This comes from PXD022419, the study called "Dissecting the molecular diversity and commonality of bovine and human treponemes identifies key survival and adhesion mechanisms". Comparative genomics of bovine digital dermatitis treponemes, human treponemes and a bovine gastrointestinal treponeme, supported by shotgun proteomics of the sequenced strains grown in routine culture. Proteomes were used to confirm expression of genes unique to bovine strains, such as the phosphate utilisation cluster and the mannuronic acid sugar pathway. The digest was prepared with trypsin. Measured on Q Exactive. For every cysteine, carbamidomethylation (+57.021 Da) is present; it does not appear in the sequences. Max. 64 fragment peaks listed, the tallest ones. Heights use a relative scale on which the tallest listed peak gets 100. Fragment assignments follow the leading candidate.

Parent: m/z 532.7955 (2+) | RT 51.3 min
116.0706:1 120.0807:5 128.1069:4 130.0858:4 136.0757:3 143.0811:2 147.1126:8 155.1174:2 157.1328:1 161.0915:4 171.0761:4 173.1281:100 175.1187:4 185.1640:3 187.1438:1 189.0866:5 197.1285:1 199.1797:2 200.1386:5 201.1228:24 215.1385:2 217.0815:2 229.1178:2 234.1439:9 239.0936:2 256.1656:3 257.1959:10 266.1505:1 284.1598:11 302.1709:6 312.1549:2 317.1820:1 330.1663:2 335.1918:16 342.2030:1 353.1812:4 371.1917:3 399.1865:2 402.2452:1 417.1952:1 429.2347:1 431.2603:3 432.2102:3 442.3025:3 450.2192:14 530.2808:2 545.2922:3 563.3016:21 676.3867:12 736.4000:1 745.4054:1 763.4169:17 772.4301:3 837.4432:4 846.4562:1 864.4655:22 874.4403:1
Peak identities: 147.1126 (y1+ +K), 234.1439 (y2+ +S), 335.1918 (y3+ +T), 450.2192 (y4+ +D), 563.3016 (y5+ +L), 676.3867 (y6+ +I), 763.4169 (y7+ +S), 864.4655 (y8+ +T), 201.1228 (b2+ +SL), 302.1709 (b3+ +T), 130.0858 (y1-NH3+), 317.1820 (y3-H2O+), 432.2102 (y4-H2O+), 545.2922 (y5-H2O+), 745.4054 (y7-H2O+), 846.4562 (y8-H2O+), 284.1598 (b3-H2O+), 371.1917 (b4-H2O+), 173.1281 (a2+), 161.0915 (int TS-CO), 171.0761 (int TS-H2O), 187.1438 (int LT-CO), 189.0866 (int TS), 197.1285 (int LT-H2O), 215.1385 (int LT), 217.0815 (int DT), 229.1178 (int LD), 312.1549 (int LDT-H2O), 330.1663 (int LDT), 342.2030 (int ILD), 417.1952 (int LDTS), 429.2347 (int SILD)
Best match: SLTSILDTSK, uncertain; or SITSILDTSK, uncertain